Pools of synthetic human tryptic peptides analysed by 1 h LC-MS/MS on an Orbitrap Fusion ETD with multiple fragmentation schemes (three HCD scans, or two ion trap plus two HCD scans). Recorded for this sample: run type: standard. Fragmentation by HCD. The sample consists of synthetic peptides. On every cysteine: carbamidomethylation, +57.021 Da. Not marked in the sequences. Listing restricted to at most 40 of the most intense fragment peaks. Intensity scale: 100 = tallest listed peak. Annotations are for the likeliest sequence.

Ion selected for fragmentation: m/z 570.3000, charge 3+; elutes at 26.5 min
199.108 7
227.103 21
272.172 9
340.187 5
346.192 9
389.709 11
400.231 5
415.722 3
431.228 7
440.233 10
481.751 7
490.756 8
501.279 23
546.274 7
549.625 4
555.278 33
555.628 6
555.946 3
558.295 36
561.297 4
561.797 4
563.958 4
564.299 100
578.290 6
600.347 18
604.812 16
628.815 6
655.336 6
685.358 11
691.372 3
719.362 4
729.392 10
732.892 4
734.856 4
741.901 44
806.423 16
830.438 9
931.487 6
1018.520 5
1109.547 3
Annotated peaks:
272.17  y2
400.23  y3
501.28  y4
600.35  y5
729.39  y6
830.44  y7
415.72  y7^2
931.49  y8
1018.52  y9
578.29  y10^2
628.82  y11^2
685.36  y12^2
741.90  y13^2
806.42  y14^2
227.10  b2
340.19  b3
691.37  b6
346.19  b6^2
389.71  b7^2
440.23  b8^2
490.76  b9^2
1109.55  b10
555.28  b10^2
604.81  b11^2
655.34  b12^2
719.36  b13^2
732.89  y13-H2O^2
431.23  b8-H2O^2
481.75  b9-H2O^2
546.27  b10-H2O^2
199.11  a2
564.30  precursor-H2O^3
Proposed peptides:
- PELLTHSTTEVTQPR	confident, 99%
PTMs: none | Elemental formula: C73H121N21O26 | Matched intensity: 87% | Neutral mass: 1707.878 Da | Order not shown by the fragments: P14-R15